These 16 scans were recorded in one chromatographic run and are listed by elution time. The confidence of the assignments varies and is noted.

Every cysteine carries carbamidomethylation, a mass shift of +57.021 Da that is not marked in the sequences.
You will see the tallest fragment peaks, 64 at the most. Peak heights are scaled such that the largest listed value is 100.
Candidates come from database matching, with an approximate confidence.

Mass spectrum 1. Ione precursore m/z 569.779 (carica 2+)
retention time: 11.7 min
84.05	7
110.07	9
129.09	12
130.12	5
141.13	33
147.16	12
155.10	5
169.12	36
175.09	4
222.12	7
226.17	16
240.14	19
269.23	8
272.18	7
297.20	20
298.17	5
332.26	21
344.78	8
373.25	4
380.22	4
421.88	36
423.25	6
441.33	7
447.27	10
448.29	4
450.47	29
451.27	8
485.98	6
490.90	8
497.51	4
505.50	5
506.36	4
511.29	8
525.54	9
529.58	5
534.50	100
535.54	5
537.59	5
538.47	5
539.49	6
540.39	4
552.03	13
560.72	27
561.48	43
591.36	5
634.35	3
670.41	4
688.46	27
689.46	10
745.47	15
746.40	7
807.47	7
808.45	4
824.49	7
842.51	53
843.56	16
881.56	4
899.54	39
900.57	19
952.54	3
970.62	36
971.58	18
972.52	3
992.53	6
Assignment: no confident match

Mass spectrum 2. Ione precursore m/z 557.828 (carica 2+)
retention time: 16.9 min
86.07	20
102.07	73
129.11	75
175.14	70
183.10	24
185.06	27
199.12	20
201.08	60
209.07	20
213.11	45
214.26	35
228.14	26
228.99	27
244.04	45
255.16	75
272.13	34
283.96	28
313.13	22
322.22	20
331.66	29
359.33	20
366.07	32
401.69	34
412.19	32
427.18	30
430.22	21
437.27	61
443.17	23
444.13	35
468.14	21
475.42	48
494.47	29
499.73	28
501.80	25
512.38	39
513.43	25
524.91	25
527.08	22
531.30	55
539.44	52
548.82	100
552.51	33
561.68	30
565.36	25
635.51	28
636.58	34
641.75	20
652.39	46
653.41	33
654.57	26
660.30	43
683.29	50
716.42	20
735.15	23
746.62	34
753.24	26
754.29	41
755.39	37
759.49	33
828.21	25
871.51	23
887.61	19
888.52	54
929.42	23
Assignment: none found

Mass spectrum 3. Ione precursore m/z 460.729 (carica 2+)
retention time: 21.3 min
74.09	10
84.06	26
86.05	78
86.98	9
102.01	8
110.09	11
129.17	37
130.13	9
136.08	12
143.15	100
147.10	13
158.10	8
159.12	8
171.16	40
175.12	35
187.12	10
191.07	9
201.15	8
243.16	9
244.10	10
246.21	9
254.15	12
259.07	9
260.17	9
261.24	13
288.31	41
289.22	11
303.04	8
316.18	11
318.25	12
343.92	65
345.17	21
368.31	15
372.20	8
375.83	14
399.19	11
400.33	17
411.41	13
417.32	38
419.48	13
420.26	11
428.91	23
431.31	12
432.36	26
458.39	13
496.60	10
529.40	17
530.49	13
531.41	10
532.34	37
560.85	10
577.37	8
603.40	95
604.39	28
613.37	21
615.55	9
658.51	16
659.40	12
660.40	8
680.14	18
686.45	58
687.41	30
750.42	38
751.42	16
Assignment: GLM(ox)ADEIR
Confidence: very high
Mods: oxidation on M3
Chemical formula: C37H65N11O14S
Bond coverage: 7 of 7
Organism: Toxoplasma gondii
Order not fixed by the main ion series: none
Annotation:
* 86.05 = immonium L/I
* 143.15 = a2
* 171.16 = b2
* 175.12 = y1
* 288.31 = y2
* 318.25 = b3
* 375.83 = y6++
* 400.33 = y3-NH3
* 417.32 = y3
* 432.36 = y7++
* 532.34 = y4
* 603.40 = y5
* 604.39 = y5 isotope
* 750.42 = y6
* 751.42 = y6 isotope

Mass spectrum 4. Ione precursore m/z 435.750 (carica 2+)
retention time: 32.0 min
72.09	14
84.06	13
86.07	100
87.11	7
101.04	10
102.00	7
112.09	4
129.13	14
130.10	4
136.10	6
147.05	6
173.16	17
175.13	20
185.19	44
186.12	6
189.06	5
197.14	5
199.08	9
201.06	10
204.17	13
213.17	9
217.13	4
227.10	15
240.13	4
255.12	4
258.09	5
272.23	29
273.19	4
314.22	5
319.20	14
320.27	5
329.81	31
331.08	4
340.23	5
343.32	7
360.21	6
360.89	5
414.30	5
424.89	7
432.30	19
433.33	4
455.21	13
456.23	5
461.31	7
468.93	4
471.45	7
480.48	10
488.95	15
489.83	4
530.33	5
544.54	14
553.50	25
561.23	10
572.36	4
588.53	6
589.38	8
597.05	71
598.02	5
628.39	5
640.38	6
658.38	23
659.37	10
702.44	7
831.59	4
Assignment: no reliable match

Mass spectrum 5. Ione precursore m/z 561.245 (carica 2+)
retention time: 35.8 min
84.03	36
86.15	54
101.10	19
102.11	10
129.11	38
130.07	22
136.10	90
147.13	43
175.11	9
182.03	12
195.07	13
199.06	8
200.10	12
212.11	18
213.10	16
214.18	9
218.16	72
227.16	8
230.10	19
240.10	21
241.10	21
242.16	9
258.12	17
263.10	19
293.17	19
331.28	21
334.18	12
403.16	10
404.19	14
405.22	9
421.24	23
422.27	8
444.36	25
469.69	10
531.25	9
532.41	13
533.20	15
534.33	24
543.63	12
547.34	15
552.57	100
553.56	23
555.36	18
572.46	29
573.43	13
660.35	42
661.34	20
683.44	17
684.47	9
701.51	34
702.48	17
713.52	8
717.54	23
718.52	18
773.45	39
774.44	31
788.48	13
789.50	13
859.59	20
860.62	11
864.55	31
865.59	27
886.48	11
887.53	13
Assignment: QEADQNSSSR
Confidence: low
Annotation:
* 101.10 = a1
* 175.11 = y1
* 240.10 = b2-H2O
* 241.10 = b2-NH3
* 258.12 = b2
* 444.36 = b4
* 532.41 = y5-H2O
* 552.57 = precursor-H2O++
* 555.36 = b5-NH3
* 572.46 = b5
* 573.43 = b5 isotope
* 773.45 = b7
* 864.55 = y8

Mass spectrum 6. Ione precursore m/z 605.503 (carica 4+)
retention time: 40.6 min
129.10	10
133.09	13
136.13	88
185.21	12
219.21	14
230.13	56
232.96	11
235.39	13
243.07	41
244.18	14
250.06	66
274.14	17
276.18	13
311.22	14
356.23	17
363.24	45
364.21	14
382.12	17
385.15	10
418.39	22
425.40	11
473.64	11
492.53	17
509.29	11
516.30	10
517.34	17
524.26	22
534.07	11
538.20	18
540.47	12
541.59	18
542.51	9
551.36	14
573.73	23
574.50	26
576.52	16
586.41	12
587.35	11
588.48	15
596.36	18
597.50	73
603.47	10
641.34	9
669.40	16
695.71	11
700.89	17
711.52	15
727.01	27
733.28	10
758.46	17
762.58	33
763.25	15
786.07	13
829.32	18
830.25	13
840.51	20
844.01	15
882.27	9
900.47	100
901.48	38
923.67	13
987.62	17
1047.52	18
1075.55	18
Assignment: no confident match

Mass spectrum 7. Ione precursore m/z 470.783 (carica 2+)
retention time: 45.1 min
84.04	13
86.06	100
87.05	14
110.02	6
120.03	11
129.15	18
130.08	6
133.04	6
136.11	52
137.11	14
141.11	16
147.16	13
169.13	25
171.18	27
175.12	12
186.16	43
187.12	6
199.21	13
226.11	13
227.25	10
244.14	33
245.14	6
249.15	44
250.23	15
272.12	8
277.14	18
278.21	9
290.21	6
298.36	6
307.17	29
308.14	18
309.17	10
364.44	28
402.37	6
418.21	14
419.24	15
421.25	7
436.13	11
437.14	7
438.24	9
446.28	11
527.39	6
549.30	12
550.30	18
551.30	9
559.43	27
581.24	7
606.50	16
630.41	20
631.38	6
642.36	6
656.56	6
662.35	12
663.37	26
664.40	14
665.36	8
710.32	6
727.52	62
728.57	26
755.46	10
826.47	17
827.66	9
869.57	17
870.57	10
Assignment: not identified

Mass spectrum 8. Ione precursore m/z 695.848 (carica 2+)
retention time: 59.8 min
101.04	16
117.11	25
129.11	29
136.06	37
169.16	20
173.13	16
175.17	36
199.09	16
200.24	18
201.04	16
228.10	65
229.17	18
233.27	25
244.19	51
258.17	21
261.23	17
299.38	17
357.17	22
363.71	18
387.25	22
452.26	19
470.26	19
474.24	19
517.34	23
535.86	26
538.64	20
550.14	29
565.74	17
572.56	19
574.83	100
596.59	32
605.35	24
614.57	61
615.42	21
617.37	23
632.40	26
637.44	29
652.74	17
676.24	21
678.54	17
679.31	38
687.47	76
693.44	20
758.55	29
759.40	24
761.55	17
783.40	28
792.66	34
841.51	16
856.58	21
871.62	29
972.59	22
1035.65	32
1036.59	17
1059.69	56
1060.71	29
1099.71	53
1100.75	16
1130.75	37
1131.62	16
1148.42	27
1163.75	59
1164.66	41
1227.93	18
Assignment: VQEELLEM(ox)IDR
Confidence: low
Annotation:
* 175.17 = y1
* 200.24 = a2
* 228.10 = b2
* 357.17 = b3
* 550.14 = y4
* 679.31 = y5
* 792.66 = y6
* 841.51 = b7
* 1163.75 = y9
* 1164.66 = y9 isotope

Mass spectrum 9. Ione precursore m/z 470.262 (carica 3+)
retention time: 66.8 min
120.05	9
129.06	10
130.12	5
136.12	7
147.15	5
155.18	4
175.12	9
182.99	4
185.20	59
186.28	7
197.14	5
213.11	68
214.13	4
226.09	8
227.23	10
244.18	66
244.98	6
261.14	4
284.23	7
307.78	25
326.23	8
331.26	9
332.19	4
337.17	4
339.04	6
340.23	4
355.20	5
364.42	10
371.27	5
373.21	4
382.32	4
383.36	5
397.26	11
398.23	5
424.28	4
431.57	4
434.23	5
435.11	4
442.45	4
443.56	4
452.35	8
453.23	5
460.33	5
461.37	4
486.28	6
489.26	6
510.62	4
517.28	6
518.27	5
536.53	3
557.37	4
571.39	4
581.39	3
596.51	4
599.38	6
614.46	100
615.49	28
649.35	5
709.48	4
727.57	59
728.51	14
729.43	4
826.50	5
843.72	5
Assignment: no confident match

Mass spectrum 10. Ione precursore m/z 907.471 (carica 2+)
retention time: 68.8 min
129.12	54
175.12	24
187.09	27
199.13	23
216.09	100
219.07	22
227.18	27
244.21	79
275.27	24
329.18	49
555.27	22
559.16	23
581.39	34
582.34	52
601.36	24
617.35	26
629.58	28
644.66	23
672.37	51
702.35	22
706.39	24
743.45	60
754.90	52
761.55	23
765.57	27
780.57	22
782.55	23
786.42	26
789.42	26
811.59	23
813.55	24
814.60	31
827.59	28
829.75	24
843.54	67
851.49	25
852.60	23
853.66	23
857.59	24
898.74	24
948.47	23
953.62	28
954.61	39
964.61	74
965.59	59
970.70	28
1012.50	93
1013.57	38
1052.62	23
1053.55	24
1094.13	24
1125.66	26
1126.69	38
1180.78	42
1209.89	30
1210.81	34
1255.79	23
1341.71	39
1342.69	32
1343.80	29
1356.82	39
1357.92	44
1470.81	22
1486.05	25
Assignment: no reliable match

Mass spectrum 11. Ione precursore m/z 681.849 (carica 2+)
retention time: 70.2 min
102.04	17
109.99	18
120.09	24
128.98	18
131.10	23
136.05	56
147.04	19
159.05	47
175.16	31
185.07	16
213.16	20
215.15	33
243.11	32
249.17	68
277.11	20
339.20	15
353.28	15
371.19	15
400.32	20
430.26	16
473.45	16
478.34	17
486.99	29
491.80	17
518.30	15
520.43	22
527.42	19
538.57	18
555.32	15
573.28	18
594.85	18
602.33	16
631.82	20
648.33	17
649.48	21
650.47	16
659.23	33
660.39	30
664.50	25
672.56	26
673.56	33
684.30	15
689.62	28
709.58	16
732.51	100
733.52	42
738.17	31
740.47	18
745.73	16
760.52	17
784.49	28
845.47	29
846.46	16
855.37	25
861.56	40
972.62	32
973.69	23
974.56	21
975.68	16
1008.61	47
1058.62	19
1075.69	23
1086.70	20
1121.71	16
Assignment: no reliable match

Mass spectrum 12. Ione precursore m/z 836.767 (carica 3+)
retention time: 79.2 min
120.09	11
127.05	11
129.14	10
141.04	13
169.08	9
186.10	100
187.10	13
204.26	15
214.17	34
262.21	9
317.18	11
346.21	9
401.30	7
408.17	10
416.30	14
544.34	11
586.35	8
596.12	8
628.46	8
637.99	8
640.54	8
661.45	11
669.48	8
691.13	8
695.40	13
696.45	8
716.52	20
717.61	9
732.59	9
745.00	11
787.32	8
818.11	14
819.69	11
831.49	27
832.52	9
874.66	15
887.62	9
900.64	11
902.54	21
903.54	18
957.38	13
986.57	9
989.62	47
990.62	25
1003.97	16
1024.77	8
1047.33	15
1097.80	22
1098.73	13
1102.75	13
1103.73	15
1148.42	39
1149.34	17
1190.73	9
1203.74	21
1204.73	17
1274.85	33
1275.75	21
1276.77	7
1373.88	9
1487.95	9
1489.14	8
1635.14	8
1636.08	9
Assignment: none found

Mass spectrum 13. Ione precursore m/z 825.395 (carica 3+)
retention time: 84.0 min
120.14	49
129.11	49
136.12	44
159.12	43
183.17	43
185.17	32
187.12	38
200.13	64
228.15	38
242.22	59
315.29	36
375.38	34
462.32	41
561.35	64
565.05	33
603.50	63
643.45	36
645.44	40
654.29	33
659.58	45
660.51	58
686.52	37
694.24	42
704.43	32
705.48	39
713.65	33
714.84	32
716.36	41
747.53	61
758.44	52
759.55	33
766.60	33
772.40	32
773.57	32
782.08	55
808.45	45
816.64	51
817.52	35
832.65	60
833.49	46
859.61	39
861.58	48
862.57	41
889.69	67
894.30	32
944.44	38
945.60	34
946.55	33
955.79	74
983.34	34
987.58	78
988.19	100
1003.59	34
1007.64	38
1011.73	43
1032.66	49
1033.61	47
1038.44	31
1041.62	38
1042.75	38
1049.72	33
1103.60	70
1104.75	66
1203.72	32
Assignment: unidentified

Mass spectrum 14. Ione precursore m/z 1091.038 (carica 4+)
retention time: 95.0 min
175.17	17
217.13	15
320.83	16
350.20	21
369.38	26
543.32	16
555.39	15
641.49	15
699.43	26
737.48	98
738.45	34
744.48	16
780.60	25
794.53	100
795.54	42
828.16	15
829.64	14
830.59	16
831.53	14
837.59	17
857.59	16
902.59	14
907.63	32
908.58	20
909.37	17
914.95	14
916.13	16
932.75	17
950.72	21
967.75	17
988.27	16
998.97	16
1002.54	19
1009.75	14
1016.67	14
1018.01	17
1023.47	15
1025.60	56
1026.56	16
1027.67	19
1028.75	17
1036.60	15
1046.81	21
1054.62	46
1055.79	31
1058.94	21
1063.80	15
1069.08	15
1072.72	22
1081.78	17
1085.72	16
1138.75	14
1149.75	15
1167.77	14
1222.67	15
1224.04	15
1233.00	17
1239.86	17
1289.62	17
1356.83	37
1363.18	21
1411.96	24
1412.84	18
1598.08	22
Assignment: not identified

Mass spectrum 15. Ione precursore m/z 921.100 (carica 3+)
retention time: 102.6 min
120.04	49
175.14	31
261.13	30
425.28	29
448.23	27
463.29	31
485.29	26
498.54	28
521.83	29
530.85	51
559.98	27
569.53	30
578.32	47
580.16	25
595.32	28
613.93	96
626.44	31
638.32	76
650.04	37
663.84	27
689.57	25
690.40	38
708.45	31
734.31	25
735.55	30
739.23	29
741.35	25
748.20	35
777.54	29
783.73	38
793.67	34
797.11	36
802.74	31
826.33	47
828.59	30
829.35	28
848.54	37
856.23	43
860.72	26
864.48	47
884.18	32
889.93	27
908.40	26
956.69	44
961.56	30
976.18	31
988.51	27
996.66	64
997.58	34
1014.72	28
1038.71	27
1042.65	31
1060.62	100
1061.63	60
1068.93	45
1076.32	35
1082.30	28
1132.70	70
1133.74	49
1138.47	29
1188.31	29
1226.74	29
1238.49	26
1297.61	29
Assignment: EHDESPAEFLAALSGFPVSSPM(ox)PSSR
Confidence: high
Mods: oxidation on M22
Chemical formula: C120H181N31O42S
Bond coverage: 10 of 25
Organism: Toxoplasma gondii
Order not fixed by the main ion series: E1-E8, L13-F16, P17-V18, P21-S25
Annotation:
* 120.04 = immonium F
* 175.14 = y1
* 448.23 = b8++
* 521.83 = b9++
* 530.85 = y10++
* 578.32 = b10++
* 580.16 = b5-H2O
* 613.93 = b11++
* 690.40 = y6
* 777.54 = y7
* 860.72 = y17++
* 864.48 = y8
* 1060.62 = y10
* 1061.63 = y10 isotope
* 1226.74 = b11
* 1297.61 = b12

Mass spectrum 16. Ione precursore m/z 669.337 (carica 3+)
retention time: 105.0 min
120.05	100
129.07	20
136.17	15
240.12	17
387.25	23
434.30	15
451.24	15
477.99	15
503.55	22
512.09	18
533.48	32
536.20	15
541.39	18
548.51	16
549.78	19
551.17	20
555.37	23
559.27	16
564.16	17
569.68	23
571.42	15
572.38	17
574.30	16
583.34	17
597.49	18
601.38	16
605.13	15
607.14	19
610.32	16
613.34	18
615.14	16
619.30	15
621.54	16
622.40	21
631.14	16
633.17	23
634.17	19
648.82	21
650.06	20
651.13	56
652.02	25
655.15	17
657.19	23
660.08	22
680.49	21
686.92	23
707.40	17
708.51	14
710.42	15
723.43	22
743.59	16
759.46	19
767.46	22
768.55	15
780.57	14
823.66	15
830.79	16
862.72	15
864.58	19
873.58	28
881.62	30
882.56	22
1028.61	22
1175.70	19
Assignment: ASVELTASAFFNSFVDTAK picked at isotope +1
Confidence: high
Mods: none
Chemical formula: C91H137N21O30
Bond coverage: 10 of 18
Order not fixed by the main ion series: A1-E4, L5-T6, A7-S8, D16-K19
Annotation:
* 120.05 = immonium F
* 387.25 = b4
* 434.30 = y4
* 533.48 = y5
* 601.38 = b6
* 680.49 = y6
* 759.46 = b8
* 767.46 = y7
* 881.62 = y8
* 882.56 = y8 isotope
* 1028.61 = y9
* 1175.70 = y10

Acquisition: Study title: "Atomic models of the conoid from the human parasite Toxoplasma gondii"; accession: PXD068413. Sample origin: Toxoplasma gondii. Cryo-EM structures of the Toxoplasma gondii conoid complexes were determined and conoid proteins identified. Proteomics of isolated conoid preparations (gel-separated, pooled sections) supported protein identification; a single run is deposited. Proteins were cut into peptides with trypsin. Instrument for these spectra: Orbitrap Eclipse. Low-resolution MS/MS; allow 0.5 m/z on fragment masses.